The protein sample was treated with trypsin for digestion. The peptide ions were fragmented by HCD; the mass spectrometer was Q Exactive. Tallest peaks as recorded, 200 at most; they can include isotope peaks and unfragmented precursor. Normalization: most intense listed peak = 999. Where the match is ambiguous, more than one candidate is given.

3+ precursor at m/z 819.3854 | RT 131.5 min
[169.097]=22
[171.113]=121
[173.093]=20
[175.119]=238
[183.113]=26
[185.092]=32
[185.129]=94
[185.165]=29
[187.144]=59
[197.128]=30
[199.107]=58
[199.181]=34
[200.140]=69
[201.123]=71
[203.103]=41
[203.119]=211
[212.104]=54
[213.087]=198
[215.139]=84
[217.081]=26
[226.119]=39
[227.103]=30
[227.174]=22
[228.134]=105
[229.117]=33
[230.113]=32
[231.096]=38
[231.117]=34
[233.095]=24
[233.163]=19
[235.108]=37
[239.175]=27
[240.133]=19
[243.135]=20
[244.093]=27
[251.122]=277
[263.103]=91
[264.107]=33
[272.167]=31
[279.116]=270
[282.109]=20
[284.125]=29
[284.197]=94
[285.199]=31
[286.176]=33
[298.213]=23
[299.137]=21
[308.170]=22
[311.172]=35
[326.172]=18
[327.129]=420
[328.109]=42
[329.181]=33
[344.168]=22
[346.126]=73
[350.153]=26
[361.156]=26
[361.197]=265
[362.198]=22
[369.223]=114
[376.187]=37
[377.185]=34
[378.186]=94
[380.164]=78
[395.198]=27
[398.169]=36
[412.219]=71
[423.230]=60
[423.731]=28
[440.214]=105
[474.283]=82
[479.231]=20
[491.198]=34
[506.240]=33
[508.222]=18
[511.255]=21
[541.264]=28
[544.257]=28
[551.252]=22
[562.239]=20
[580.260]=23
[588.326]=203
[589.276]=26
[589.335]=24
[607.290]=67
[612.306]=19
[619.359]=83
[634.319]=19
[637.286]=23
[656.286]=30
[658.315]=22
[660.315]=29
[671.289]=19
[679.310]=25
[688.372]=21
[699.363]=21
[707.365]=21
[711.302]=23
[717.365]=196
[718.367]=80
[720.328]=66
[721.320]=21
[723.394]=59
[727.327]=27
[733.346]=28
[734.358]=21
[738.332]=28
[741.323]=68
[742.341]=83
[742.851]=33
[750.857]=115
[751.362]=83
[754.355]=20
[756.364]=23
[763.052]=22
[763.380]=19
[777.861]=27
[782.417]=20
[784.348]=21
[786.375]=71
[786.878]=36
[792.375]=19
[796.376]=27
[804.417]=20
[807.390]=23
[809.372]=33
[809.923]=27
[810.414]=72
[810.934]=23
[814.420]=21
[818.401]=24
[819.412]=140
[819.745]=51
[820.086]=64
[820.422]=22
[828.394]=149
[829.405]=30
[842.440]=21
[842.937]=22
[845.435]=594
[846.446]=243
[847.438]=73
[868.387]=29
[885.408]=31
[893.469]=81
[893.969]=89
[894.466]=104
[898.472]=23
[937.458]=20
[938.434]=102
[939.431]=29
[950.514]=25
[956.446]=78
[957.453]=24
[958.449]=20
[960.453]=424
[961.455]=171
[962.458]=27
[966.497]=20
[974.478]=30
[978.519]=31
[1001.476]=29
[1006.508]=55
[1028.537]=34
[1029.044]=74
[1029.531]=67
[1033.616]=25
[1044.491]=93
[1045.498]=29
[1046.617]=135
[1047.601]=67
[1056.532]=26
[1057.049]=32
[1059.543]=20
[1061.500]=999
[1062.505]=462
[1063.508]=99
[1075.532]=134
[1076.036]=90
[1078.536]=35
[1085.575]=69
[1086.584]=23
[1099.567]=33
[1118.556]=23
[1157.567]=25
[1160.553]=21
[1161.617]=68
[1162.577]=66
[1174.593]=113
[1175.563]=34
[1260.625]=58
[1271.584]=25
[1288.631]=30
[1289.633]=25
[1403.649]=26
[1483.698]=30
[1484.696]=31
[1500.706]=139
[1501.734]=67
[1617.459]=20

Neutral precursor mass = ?
From (m/z − 1.00728) × 3 we get 2455.134 Da.

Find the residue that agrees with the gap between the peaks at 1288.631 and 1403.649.
Gap 115.018: aspartate (D), residue mass 115.027.

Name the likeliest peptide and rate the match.
1. FMVQTMFAPDNITDQENLWR (confident, 99%)

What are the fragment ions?
169.097 → internal AP
175.119 → y1
185.092 → internal PD-28
187.144 → internal IT-28
197.128 → internal IT-18
200.140 → internal VQ-28
212.104 → internal QT-18
213.087 → internal PD
215.139 → internal IT
217.081 → internal TD
228.134 → internal VQ
230.113 → internal QT
231.117 → internal MV
233.095 → internal TM
244.093 → internal DQ
251.122 → a2
279.116 → b2
284.125 → internal APD
311.172 → internal VQT-18
327.129 → internal PDN
329.181 → internal VQT
344.168 → y2-17
350.153 → internal MFA
361.156 → internal QTM
361.197 → y2
362.198 → y2 isotope
378.186 → b3
380.164 → internal TMF
398.169 → internal APDN
440.214 → internal PDNI
474.283 → y3
506.240 → b4
508.222 → internal QTMF
541.264 → internal PDNIT
588.326 → y4
589.276 → b5-18
589.335 → y4 isotope
607.290 → b5
656.286 → internal PDNITD
699.363 → y5-18
717.365 → y5
718.367 → y5 isotope
720.328 → b6-18
738.332 → b6
742.341 → y12-17^2
750.857 → y12^2
751.362 → y12^2 isotope
777.861 → y13-17^2
786.375 → y13^2
786.878 → y13^2 isotope
828.394 → y6-17
845.435 → y6
885.408 → b7
938.434 → b8-18
939.431 → b8-18 isotope
956.446 → b8
957.453 → b8 isotope
958.449 → b8 2nd isotope
960.453 → y7
961.455 → y7 isotope
962.458 → y7 2nd isotope
1061.500 → y8
1062.505 → y8 isotope
1063.508 → y8 2nd isotope
1157.567 → y9-17
1174.593 → y9
1271.584 → y10-17
1288.631 → y10
1289.633 → y10 isotope
1403.649 → y11
1483.698 → y12-17
1484.696 → y12-17 isotope
1500.706 → y12

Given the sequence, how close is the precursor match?
Computed m/z 819.3840, giving +1.8 ppm error.

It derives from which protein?
MSP domain-containing protein (NEMVEDRAFT_v1g111113, A7SAN7), residues 88 to 107.